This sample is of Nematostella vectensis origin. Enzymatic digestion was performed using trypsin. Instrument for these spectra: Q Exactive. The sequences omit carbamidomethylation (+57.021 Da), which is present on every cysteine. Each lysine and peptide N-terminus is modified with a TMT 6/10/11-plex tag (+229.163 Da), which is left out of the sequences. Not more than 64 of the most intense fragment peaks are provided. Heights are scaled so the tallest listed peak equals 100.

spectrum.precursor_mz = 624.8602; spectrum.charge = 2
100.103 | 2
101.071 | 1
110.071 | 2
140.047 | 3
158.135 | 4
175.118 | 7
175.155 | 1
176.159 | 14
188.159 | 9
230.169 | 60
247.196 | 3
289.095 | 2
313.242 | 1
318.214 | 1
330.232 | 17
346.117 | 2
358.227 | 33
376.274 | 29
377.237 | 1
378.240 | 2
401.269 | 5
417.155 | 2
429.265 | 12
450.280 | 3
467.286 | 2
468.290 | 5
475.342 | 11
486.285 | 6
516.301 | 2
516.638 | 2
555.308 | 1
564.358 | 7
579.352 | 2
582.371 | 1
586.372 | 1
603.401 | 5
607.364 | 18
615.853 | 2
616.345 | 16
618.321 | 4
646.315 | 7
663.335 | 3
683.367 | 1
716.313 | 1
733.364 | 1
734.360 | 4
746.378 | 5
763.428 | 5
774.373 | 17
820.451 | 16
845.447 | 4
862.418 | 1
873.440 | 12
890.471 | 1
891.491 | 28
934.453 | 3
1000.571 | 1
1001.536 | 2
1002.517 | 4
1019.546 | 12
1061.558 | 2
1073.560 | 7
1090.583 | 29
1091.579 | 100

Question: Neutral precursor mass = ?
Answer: (m/z − 1.00728) × 2 = 1247.706 Da.

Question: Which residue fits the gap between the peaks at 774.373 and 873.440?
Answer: That is a gap of 99.067, so it matches valine (V) (residue mass 99.068).

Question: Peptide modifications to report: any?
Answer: No modifications to list.

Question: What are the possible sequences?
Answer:
1) QAGCQVK, probability 99%

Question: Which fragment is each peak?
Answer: 376.274 -> y1+ +K, 475.342 -> y2+ +V, 603.401 -> y3+ +Q, 763.428 -> y4+ +C, 820.451 -> y5+ +G, 891.491 -> y6+ +A, 358.227 -> b1+ +Q, 429.265 -> b2+ +A, 486.285 -> b3+ +G, 646.315 -> b4+ +C, 774.373 -> b5+ +Q, 873.440 -> b6+ +V, 586.372 -> y3-NH3+, 330.232 -> a1+, 401.269 -> a2+, 618.321 -> a4+, 746.378 -> a5+, 845.447 -> a6+, 615.853 -> parent-H2O++, 616.345 -> parent-NH3++, 289.095 -> AGC internal, 346.117 -> GCQ internal, 417.155 -> AGCQ internal, 101.071 -> Q immonium, 230.169 -> intact tag

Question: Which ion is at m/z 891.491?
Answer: m/z 891.491 is due to y6+, that is, the last 6 residues (AGCQVK), charge 1+.